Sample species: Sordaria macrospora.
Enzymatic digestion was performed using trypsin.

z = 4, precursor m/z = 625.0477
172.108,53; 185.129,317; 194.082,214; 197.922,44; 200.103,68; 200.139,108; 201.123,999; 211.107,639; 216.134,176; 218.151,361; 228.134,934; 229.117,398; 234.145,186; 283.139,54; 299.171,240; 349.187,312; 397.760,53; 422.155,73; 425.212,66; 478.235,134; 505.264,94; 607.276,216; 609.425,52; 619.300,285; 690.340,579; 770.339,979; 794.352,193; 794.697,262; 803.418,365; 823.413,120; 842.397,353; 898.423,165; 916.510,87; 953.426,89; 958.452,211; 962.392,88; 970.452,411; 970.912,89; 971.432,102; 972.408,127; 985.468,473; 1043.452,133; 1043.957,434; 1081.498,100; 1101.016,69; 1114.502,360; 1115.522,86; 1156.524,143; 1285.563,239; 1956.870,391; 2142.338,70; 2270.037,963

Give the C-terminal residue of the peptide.
That is lysine (K).

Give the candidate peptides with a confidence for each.
VQALEQERDQWESKYEEMAK, probability 99%

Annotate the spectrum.
| m/z | ion |
|---|---|
| 218.151 | y2 |
| 349.187 | y3 |
| 478.235 | y4 |
| 607.276 | y5 |
| 770.339 | y6 |
| 898.423 | y7 |
| 985.468 | y8 |
| 1114.502 | y9 |
| 1956.870 | y15 |
| 1043.452 | y16++ |
| 2270.037 | y18 |
| 228.134 | b2 |
| 299.171 | b3 |
| 201.123 | y2-NH3 |
| 211.107 | b2-NH3 |
| 200.139 | a2 |
| 172.108 | QA-CO internal |
| 185.129 | AL internal |
| 200.103 | QA internal |
| 216.134 | SK internal |
| 422.155 | YEE internal |
Looks chimeric with: DIVDGKDSQILANGVDSK/3 at m/z 625.32, with b2 229.117, y2 234.145, y5 505.264, y6 619.300, y7 690.340, y9 916.510, b9 958.452